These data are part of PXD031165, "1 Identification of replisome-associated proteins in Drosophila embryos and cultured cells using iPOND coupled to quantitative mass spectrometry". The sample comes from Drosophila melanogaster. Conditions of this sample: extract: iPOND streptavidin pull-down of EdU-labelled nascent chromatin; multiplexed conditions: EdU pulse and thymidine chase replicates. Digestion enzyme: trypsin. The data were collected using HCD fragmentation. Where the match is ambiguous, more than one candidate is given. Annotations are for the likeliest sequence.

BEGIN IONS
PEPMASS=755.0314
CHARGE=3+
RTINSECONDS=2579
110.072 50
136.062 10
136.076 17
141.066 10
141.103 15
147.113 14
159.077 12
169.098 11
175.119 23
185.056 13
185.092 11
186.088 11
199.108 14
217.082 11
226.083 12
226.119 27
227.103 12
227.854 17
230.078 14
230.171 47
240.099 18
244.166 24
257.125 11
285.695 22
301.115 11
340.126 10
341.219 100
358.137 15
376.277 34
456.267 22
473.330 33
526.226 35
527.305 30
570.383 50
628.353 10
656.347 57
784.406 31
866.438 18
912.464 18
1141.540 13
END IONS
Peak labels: 376.277 [y1] | 473.330 [y2] | 570.383 [y3] | 285.695 [y3^2] | 227.103 [b2] | 199.108 [a2] | 230.171 [cleaved tag]
Matches:
1. PEAEQQNDANAPAGAGGDPPK[TMT6plex], 60%
Neutral mass: 2262.072 Da